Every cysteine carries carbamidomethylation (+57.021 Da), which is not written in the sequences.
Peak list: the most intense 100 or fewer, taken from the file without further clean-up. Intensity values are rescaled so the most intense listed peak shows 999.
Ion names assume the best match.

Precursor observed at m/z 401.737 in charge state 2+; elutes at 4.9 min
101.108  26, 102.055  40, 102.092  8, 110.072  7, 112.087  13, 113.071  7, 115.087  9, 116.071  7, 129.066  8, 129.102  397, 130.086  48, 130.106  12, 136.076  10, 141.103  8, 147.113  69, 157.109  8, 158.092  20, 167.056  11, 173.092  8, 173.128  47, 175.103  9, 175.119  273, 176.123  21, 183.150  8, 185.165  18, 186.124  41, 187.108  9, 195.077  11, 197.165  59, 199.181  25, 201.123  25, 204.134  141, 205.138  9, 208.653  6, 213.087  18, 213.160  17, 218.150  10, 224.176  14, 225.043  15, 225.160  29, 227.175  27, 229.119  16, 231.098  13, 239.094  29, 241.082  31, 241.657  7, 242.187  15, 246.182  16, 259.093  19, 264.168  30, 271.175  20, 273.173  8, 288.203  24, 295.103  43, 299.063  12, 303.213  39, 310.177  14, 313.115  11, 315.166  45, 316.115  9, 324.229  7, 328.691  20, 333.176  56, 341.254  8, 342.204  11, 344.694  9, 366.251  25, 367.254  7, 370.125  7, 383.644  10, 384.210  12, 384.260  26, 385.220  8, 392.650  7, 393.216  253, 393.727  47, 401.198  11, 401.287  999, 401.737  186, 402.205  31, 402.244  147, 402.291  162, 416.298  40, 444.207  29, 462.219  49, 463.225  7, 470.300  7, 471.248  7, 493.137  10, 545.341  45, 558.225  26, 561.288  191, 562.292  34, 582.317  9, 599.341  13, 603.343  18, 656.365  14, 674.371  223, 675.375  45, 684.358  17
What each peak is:
m/z 101.108: a1
m/z 102.055: Imm-E
m/z 129.102: y1-H2O
m/z 130.086: y1-NH3
m/z 130.106: y1-H2O 13C
m/z 147.113: y1
m/z 185.165: int LV-CO
m/z 186.124: y2-H2O
m/z 187.108: y2-NH3
m/z 201.123: int VE-CO
m/z 204.134: y2
m/z 205.138: y2 13C
m/z 213.160: int LV
m/z 224.176: b2-H2O
m/z 225.160: b2-NH3
m/z 229.119: int VE
m/z 231.098: int EE-CO
m/z 241.082: int EE-H2O
m/z 242.187: b2
m/z 259.093: int EE
m/z 315.166: y3-H2O
m/z 316.115: int EEG
m/z 324.229: b3-NH3
m/z 333.176: y3
m/z 341.254: b3
m/z 342.204: int LVE
m/z 401.737: precursor++
m/z 444.207: y4-H2O
m/z 462.219: y4
m/z 463.225: y4 13C
m/z 470.300: b4
m/z 471.248: int LVEE
m/z 561.288: y5
m/z 562.292: y5 13C
m/z 582.317: b5-NH3
m/z 599.341: b5
m/z 656.365: b6
m/z 674.371: y6
m/z 675.375: y6 13C
Sequence: KLVEEGK
Estimated probability: 99%
Formula: C35H63N9O12
Calculated mass: 801.4596 Da
Explained intensity: 41%
Bonds covered: 6 of 6
Stretches of unproven order: none

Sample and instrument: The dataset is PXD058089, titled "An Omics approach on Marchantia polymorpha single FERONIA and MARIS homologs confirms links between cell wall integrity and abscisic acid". Sample from Marchantia polymorpha. Sample details: run type: fraction series; material: thallus with rhizoids; pooled conditions: Tak-1, Tak-2, Mpfer-1, Mpmri-1; extract: strong cation exchange fractionation; fraction: SCX fraction 7. The sample was digested using trypsin. The fragmentation method was HCD, and the measurements were made on Q Exactive Plus.